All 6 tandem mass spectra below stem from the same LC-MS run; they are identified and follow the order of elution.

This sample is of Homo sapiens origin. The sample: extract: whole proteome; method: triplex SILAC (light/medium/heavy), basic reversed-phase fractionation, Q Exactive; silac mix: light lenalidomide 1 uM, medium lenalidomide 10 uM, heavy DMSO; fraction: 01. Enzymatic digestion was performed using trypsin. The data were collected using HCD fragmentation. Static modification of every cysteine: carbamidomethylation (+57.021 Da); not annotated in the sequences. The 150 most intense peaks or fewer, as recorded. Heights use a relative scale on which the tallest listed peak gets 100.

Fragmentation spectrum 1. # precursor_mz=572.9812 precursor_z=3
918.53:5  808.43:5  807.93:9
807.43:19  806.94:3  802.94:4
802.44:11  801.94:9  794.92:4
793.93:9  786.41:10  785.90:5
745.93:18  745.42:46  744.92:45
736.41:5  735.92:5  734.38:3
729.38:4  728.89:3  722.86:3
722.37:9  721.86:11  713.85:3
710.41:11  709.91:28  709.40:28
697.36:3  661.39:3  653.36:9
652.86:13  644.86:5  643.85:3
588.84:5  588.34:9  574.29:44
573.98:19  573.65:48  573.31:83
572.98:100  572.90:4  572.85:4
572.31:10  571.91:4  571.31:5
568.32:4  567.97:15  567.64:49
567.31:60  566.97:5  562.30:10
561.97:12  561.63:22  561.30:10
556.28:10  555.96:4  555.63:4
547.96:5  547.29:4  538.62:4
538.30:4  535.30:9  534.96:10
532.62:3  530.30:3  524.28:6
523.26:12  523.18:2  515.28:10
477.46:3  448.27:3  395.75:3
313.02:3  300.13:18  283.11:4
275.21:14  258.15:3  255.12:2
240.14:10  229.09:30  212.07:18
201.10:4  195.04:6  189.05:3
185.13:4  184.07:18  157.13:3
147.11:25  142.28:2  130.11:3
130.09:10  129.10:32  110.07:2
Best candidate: NNALEKEKEKEEKK, probability 0.99
Modified residues: none
Chemical formula: C72H125N21O27
Order not fixed by the main ion series: K6-E7, K8-E9, K10-E12
Assignments: y1 147.11; y2 275.21; y5 661.39; y7 918.53; y9^2 588.34; y10^2 652.86; y11^2 709.40; y12^2 744.92; y13^2 801.94; y13^3 534.96; b2 229.09; b3 300.13; b12^2 721.86; b13^2 785.90; y1-H2O 129.10; y1-NH3 130.09; y4-H2O 515.28; y4-H2O^2 258.15; y10-H2O^2 643.85; y12-H2O^2 735.92; b2-NH3 212.07; b3-NH3 283.11; a2 201.10; prec-H2O^3 566.97; prec-NH3^3 567.31; prec^3 572.98; internal AL-CO 157.13; internal AL 185.13; y1-H2O+i 130.11; y13^3+i 535.30; prec-NH3^3+i 567.64; prec-NH3^3+2i 567.97; prec^3+i 573.31; prec^3+2i 573.65; prec^3+3i 573.98; y9^2+i 588.84; y10^2+i 653.36; y11^2+i 709.91; y11^2+2i 710.41; b12^2+i 722.37; y12^2+i 745.42; y12^2+2i 745.93; y13^2+i 802.44; y13^2+2i 802.94

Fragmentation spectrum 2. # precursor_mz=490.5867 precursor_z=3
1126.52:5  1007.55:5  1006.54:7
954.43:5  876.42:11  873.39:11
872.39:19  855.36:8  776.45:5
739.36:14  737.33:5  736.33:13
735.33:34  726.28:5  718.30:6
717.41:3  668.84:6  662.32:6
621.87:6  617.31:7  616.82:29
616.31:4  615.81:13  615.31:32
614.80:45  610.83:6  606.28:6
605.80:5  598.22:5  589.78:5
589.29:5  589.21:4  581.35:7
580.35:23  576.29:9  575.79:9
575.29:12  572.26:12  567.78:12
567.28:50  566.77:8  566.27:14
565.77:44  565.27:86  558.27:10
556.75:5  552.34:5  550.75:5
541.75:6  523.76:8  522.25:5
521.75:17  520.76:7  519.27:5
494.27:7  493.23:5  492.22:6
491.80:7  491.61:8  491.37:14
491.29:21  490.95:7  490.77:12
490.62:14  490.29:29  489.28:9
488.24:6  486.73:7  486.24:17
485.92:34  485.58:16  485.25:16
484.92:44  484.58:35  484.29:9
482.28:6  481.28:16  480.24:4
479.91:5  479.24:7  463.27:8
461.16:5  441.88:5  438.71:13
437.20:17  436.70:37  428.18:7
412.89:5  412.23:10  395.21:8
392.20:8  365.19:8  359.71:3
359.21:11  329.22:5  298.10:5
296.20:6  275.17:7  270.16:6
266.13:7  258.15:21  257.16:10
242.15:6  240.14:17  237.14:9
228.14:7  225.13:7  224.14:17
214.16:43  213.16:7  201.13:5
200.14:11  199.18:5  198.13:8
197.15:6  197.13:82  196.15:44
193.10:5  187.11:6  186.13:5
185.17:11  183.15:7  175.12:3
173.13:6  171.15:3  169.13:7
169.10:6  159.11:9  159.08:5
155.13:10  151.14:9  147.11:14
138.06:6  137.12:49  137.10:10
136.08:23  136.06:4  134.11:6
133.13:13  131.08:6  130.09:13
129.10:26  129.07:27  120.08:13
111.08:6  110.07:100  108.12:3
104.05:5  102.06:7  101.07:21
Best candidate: QIVSAVHYCHQK, probability 0.99
Modified residues: only the fixed ones
Chemical formula: C64H100N20O18S
Order not fixed by the main ion series: Q1-I2
Assignments: y1 147.11; y2 275.17; y3 412.23; y4 572.26; y5 735.33; y6 872.39; y6^2 436.70; y7^2 486.24; y8^2 521.75; y9^2 565.27; y10^2 614.80; b2 242.15; b11^2 662.32; y1-H2O 129.10; y1-NH3 130.09; y2-H2O 257.16; y2-NH3 258.15; y3-NH3 395.21; y5-NH3 718.30; y6-NH3 855.36; y6-NH3^2 428.18; y7-NH3 954.43; y9-NH3^2 556.75; y10-H2O^2 605.80; y10-NH3^2 606.28; b2-H2O 224.14; b2-NH3 225.13; b5-H2O 481.28; b6-H2O 580.35; b7-H2O 717.41; b7-H2O^2 359.21; b9-H2O^2 520.76; b10-H2O^2 589.29; b10-NH3^2 589.78; a1 101.07; a2 214.16; prec-H2O^3 484.58; prec-NH3^3 484.92; internal SA-CO 131.08; internal SA 159.08; internal VS-CO 159.11; internal VS-H2O 169.10; internal IV-CO 185.17; internal VS 187.11; internal IV 213.16; internal VH 237.14; internal HQ 266.13; internal CH 298.10; internal HYC 461.16; internal HYCH 598.22; immonium H 110.07; immonium Y 136.08; immonium H+i 111.08; b7-H2O^2+i 359.71; y6^2+i 437.20; b5-H2O+i 482.28; prec-NH3^3+i 485.25; prec-NH3^3+2i 485.58; y8^2+i 522.25; y9^2+i 565.77; y9^2+2i 566.27; y9^2+3i 566.77; b6-H2O+i 581.35; y10^2+i 615.31; y10^2+2i 615.81; y10^2+3i 616.31; y5+i 736.33; y5+2i 737.33; y6+i 873.39

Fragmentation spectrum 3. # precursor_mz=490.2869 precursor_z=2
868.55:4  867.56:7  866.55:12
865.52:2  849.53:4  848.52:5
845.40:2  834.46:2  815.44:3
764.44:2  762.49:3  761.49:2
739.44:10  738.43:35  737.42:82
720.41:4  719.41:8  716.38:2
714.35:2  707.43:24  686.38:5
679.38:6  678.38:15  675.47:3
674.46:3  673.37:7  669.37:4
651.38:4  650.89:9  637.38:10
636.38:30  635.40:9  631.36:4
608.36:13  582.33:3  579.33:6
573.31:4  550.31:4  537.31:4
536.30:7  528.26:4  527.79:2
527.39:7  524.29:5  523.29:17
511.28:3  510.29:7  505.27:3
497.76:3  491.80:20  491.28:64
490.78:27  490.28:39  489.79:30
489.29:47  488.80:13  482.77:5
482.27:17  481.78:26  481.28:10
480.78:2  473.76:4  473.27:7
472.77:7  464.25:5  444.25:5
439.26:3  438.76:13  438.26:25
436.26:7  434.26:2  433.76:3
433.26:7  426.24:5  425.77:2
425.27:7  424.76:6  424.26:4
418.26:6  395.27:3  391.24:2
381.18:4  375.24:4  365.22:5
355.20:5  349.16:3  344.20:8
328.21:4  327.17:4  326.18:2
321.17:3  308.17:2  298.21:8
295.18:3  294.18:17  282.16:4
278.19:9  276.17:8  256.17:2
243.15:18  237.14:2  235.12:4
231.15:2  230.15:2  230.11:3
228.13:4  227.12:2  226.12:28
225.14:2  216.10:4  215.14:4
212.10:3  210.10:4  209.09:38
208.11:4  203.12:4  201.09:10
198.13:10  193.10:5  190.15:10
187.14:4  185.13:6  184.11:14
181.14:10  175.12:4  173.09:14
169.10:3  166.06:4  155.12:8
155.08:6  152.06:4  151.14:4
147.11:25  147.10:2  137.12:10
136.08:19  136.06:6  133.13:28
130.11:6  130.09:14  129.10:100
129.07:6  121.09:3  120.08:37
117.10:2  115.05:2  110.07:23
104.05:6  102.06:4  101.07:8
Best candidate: NKTLSAAFK, probability 0.99
Modified residues: none
Chemical formula: C44H74N12O13
Order not fixed by the main ion series: none
Assignments: y1 147.11; y2 294.18; y3 365.22; y4 436.26; y5 523.29; y6 636.38; y7 737.42; y8 865.52; y8^2 433.26; b2 243.15; b3 344.20; y1-H2O 129.10; y1-NH3 130.09; y2-H2O 276.17; y5-H2O 505.27; y7-H2O 719.41; y8-H2O^2 424.26; b2-H2O 225.14; b2-NH3 226.12; b3-H2O 326.18; b3-NH3 327.17; b7-NH3 669.37; b8-H2O 815.44; prec-H2O^2 481.28; prec-NH3^2 481.78; prec^2 490.28; internal SAA-H2O 212.10; internal SAA 230.11; immonium F 120.08; immonium F+i 121.09; y1-H2O+i 130.11; b2-NH3+i 227.12; y2+i 295.18; y8^2+i 433.76; y8^2+2i 434.26; prec-NH3^2+i 482.27; prec-NH3^2+2i 482.77; prec^2+i 490.78; y5+i 524.29; y6+i 637.38; y7+i 738.43; y7+2i 739.44

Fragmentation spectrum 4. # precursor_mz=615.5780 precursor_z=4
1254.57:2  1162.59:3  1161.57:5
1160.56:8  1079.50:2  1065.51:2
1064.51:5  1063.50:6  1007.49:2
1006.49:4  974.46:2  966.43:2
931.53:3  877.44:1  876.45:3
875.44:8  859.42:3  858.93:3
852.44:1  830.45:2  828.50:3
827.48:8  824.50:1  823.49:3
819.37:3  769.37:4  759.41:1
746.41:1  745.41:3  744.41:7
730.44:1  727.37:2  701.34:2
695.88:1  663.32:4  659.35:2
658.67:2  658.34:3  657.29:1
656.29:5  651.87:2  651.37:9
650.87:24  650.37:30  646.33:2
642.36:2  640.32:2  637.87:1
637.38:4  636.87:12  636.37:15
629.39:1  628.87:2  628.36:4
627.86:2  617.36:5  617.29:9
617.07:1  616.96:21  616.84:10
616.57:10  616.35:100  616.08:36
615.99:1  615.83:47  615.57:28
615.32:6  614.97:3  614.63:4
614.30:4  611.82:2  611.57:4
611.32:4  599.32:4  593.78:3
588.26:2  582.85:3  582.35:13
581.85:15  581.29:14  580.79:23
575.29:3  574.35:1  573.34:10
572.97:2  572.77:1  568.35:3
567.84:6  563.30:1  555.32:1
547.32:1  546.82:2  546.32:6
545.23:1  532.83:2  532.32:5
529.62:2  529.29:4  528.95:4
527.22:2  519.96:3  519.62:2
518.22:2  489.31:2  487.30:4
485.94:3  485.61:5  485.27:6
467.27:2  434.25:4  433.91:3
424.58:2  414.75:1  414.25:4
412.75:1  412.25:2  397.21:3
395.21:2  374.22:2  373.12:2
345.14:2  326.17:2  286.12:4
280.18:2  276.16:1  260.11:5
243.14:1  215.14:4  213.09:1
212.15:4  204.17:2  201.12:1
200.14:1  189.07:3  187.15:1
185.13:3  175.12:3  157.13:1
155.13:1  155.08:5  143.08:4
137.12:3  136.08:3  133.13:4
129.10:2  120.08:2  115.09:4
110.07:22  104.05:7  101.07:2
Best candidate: RRPLGHGFGLAHPGMMQELQAR, probability 0.90
Modified residues: none
Chemical formula: C106H171N37O27S2
Order not fixed by the main ion series: R1-L10, A11-H12, Q17-E18, Q20-A21
Assignments: y1 175.12; y3 374.22; y4 487.30; y6 744.41; y7 875.44; y8 1006.49; y9 1063.50; y10 1160.56; y10^2 580.79; b10^2 546.32; b12^2 650.37; b12^3 433.91; b14^3 485.27; b15^3 528.95; b18^3 658.34; y5-NH3 599.32; y6-NH3 727.37; y11-H2O^2 640.32; prec-NH3^4 611.32; prec^4 615.57; internal PG 155.08; internal LA-CO 157.13; internal LA 185.13; internal GM 189.07; internal EL-CO 215.14; internal EL 243.14; internal MQ 260.11; internal PGM 286.12; immonium Q 101.07; immonium M 104.05; immonium H 110.07; immonium F 120.08; b12^3+i 434.25; b14^3+i 485.61; b14^3+2i 485.94; b15^3+i 529.29; b15^3+2i 529.62; b10^2+i 546.82; b10^2+2i 547.32; y10^2+i 581.29; prec-NH3^4+i 611.57; prec-NH3^4+2i 611.82; prec^4+i 615.83; prec^4+2i 616.08; b12^2+i 650.87; b12^2+2i 651.37; b12^2+3i 651.87; y6+i 745.41; y6+2i 746.41; y7+i 876.45; y8+i 1007.49; y9+i 1064.51; y9+2i 1065.51; y10+i 1161.57

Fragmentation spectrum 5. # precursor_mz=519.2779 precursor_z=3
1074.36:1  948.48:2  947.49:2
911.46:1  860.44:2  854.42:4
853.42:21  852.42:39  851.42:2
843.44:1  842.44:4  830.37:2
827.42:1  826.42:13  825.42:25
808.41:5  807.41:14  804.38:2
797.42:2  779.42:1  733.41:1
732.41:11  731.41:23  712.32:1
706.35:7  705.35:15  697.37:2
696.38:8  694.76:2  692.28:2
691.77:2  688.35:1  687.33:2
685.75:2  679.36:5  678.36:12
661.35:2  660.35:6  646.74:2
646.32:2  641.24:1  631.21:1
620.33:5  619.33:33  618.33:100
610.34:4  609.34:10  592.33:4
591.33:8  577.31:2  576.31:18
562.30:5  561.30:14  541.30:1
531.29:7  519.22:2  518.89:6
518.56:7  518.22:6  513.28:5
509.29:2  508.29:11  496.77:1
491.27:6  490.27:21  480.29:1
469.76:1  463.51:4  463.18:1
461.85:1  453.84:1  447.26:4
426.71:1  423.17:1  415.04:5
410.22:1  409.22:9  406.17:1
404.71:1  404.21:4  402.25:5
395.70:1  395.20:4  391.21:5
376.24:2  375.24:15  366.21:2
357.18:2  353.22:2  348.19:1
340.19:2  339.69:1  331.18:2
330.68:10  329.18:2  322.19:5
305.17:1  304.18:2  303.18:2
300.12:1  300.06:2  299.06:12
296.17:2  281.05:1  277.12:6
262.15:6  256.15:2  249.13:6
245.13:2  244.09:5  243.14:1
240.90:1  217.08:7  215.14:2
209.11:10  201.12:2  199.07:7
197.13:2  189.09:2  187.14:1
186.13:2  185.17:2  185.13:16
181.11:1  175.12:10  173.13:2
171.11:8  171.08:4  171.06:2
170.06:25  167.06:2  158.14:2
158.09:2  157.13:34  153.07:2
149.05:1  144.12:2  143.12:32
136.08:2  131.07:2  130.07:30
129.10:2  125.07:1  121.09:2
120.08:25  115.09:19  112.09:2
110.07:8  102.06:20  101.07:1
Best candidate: HALSVTSELGADISR, probability 0.99
Modified residues: none
Chemical formula: C65H110N20O24
Order not fixed by the main ion series: H1-A2
Assignments: y1 175.12; y2 262.15; y3 375.24; y4 490.27; y5 561.30; y6 618.33; y7 731.41; y7^2 366.21; y9 947.49; b2 209.11; b3 322.19; b4 409.22; b5 508.29; b6 609.34; b6^2 305.17; b7 696.38; b8 825.42; b9^2 469.76; y1-NH3 158.09; y2-NH3 245.13; y8-H2O 842.44; b3-H2O 304.18; b4-H2O 391.21; b6-H2O 591.33; b6-H2O^2 296.17; b7-H2O 678.36; b7-H2O^2 339.69; b8-H2O 807.41; b8-H2O^2 404.21; a2 181.11; a5 480.29; a8 797.42; prec-H2O^3 513.28; internal LG-CO 143.12; internal AL-CO 157.13; internal TS-H2O 171.08; internal LG 171.11; internal LS-CO 173.13; internal AL 185.13; internal TS 189.09; internal SE-H2O 199.07; internal LS 201.12; internal EL-CO 215.14; internal SE 217.08; internal EL 243.14; internal GAD 244.09; internal LGAD 357.18; immonium E 102.06; immonium H 110.07; immonium R-NH3 112.09; internal LG-CO+i 144.12; internal AL-CO+i 158.14; internal AL+i 186.13; y3+i 376.24; b8-H2O^2+i 404.71; y4+i 491.27; b5+i 509.29; y5+i 562.30; b6-H2O+i 592.33; b6+i 610.34; y6+i 619.33; y6+2i 620.33; y7+i 732.41; y7+2i 733.41; b8-H2O+i 808.41; b8+i 826.42; b8+2i 827.42; y8-H2O+i 843.44

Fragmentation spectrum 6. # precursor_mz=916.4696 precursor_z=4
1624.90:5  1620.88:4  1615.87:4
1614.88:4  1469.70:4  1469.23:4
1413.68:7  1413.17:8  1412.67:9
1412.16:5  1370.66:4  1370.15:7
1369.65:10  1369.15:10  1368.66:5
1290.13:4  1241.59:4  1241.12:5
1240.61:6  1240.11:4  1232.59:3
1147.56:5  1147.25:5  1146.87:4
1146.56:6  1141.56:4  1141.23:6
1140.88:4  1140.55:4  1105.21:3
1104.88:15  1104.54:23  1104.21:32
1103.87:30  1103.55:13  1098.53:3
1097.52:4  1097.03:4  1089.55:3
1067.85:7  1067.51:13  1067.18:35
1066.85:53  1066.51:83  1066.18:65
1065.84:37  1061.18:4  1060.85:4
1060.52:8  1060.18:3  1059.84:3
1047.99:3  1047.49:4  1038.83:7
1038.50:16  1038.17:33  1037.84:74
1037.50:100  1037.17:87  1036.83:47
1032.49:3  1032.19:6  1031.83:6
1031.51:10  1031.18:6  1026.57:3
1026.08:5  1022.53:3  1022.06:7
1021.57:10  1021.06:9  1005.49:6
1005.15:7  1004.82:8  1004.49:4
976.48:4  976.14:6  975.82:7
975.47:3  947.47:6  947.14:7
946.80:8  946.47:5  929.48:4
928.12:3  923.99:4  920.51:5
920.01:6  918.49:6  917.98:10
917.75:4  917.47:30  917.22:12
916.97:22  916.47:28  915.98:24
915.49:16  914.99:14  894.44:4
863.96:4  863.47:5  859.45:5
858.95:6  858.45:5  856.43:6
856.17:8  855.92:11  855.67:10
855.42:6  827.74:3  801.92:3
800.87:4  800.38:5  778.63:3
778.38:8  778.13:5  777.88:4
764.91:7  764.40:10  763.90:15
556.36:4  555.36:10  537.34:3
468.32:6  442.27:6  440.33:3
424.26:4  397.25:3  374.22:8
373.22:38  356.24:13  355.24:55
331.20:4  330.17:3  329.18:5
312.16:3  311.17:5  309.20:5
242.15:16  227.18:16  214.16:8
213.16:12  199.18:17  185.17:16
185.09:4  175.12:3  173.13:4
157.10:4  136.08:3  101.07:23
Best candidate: LLQISPSSGTTVTSVVGFSCDGMRPEAIRQDPTR, probability 0.90
Modified residues: only the fixed ones
Chemical formula: C154H256N46O53S2
Order not fixed by the main ion series: G9-V12, T13-D21, G22-D31, P32-T33
Assignments: y1 175.12; y3 373.22; y13^2 763.90; y22^2 1240.11; y26^3 946.47; y27^3 975.47; y28^3 1004.49; y29^3 1036.83; y30^3 1065.84; y31^3 1103.55; b2 227.18; b3 355.24; b4 468.32; b5 555.36; b5-H2O 537.34; b24-NH3^2 1232.59; a2 199.18; a4 440.33; prec^4 916.47; internal VG 157.10; internal SP 185.09; internal LQ-CO 214.16; internal LQ 242.15; internal QIS-H2O 311.17; internal QIS 329.18; internal LQIS 442.27; immonium Q 101.07; b3+i 356.24; y3+i 374.22; b5+i 556.36; y13^2+i 764.40; y13^2+2i 764.91; y26^3+i 946.80; y26^3+2i 947.14; y26^3+3i 947.47; y28^3+i 1004.82; y28^3+2i 1005.15; y28^3+3i 1005.49; y29^3+i 1037.17; y29^3+2i 1037.50; y29^3+3i 1037.84; y30^3+i 1066.18; y30^3+2i 1066.51; y30^3+3i 1066.85; y22^2+i 1240.61; y22^2+2i 1241.12